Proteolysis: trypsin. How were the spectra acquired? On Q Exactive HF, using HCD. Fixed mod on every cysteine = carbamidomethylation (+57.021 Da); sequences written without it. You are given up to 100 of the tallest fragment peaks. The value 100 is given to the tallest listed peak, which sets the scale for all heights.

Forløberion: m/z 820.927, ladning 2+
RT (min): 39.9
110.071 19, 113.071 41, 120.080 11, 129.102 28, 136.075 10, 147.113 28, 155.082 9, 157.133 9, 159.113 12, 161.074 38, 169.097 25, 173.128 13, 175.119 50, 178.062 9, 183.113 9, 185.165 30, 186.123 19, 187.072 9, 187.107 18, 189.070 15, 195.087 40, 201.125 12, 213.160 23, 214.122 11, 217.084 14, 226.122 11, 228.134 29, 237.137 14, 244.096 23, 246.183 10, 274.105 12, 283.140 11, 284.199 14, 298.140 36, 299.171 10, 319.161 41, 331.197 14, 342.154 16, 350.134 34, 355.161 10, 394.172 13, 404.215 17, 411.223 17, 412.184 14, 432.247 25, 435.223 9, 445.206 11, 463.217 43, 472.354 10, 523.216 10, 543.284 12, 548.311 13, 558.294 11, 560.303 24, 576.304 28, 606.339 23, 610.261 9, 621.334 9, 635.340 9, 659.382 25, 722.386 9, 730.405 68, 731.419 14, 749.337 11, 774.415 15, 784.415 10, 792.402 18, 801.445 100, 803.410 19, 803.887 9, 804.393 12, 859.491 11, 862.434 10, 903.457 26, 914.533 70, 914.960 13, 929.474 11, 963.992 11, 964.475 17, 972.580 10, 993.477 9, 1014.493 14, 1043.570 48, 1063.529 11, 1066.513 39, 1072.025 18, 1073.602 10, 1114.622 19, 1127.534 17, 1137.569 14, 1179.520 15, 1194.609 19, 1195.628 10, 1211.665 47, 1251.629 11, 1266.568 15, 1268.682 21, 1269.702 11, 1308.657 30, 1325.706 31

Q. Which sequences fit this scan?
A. VSEGGPAEIAGLQIGDK [99%]

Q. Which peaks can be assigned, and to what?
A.
- 147.113: y1 +K
- 319.161: y3 +GD
- 432.247: y4 +I
- 560.303: y5 +Q
- 730.405: y7 +GL
- 801.445: y8 +A
- 914.533: y9 +I
- 1043.570: y10 +E
- 1114.622: y11 +A
- 1211.665: y12 +P
- 606.339: y12(2+)
- 1268.682: y13 +G
- 1325.706: y14 +G
- 187.107: b2 +VS
- 129.102: y1-18
- 543.284: y5-17
- 784.415: y8-17
- 169.097: b2-18
- 298.140: b3-18
- 355.161: b4-18
- 412.184: b5-18
- 1063.529: b12-18
- 159.113: a2
- 274.105: int. SEG
- 283.140: int. GGPA
- 299.171: int. GLQ
- 411.223: int. PAEI

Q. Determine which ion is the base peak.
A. For m/z 801.445, the assignment is y8: the last 8 residues (AGLQIGDK), charge 1+.

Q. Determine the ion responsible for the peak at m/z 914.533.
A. The ion y9 accounts for m/z 914.533: the last 9 residues (IAGLQIGDK), charge 1+.

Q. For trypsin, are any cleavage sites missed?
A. Missed cleavages: none.